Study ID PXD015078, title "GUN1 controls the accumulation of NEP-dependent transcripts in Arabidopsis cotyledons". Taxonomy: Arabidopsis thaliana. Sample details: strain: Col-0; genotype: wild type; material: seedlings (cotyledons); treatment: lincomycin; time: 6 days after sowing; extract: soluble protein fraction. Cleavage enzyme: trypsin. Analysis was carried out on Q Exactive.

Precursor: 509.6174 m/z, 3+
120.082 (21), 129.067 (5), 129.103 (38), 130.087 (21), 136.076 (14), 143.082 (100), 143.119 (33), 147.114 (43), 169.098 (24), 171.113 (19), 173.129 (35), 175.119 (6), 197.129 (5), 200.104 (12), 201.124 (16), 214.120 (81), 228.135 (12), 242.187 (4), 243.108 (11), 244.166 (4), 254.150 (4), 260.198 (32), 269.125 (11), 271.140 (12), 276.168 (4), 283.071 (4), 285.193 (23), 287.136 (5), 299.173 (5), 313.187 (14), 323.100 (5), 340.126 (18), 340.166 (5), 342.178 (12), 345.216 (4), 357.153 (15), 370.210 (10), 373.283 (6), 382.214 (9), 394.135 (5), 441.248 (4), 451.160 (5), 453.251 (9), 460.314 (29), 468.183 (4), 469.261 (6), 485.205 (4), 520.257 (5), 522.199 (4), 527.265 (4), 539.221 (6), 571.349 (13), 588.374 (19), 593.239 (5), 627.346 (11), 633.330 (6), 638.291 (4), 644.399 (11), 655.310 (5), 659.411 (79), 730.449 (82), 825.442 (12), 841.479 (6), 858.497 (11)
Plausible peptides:
* AAAVGANNQAAQSILK (99%)
Modified residues: none | Precursor mass error: +6.0 ppm | Explained intensity: 77% | Bonds covered: 12 of 15 | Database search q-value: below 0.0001 | Precursor neutral mass: 1525.830 Da
Annotated peaks: 147.114 -> y(1)+ +K, 260.198 -> y(2)+ +L, 373.283 -> y(3)+ +I, 460.314 -> y(4)+ +S, 588.374 -> y(5)+ +Q, 659.411 -> y(6)+ +A, 730.449 -> y(7)+ +A, 143.082 -> b(2)+ +AA, 214.120 -> b(3)+ +A, 313.187 -> b(4)+ +V, 370.210 -> b(5)+ +G, 441.248 -> b(6)+ +A, 129.103 -> y(1)-H2O+, 130.087 -> y(1)-NH3+, 242.187 -> y(2)-H2O+, 571.349 -> y(5)-NH3+, 841.479 -> y(8)-NH3+, 285.193 -> a(4)+, 129.067 -> int GA, 143.119 -> int AV-CO, 171.113 -> int AV, 173.129 -> int SI-CO, 200.104 -> int QA, 201.124 -> int SI, 228.135 -> int AVG, 243.108 -> int NQ, 269.125 -> int AQS-H2O, 271.140 -> int QAA, 287.136 -> int AQS, 299.173 -> int AAVG, 342.178 -> int VGAN, 357.153 -> int NNQ